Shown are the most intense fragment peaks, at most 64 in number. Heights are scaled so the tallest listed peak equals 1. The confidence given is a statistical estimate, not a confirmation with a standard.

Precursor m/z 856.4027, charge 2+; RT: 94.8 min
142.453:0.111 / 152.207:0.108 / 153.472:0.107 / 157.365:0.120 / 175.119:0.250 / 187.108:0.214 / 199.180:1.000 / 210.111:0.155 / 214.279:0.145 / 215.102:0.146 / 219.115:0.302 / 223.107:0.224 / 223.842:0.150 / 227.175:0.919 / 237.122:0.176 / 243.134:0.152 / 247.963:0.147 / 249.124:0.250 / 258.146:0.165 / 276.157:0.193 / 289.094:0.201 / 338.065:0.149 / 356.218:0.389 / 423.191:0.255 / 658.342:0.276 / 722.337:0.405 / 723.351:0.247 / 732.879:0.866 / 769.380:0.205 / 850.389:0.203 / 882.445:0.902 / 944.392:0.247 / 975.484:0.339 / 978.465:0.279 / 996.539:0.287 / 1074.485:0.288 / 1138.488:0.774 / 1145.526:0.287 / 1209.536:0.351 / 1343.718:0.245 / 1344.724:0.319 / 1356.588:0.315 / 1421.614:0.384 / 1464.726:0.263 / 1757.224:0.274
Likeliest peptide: LLEFAC(cam)QQGEIM(ox)EK
Reliability: 99%
PTMs: carbamidomethylation on C6 and oxidation on M12; Elemental formula: C73H118N18O25S2; Intensity explained: 44%; Cleavages seen: 9 of 13; Residues the ladder does not order: G9-I11, E13-K14
Annotation:
a2: 199.180
b2: 227.175
y2-H2O: 258.146
y2: 276.157
b3: 356.218
y3: 423.191
y6-CH4SO: 658.342
y6: 722.337
y7: 850.389
y8: 978.465
y9-CH4SO: 1074.485
y9: 1138.488
y10-CH4SO: 1145.526
y10: 1209.536
y11: 1356.588

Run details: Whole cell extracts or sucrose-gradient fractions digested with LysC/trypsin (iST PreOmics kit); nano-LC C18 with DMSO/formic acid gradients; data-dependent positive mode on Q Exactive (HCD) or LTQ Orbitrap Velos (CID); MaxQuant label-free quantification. Conditions of this sample: organism: Bdellovibrio bacteriovorus; material: cells; extract: whole cell extract; method: Q Exactive, HCD, 120 min gradient. The peptides come from proteins digested with trypsin. Spectra were acquired by HCD fragmentation.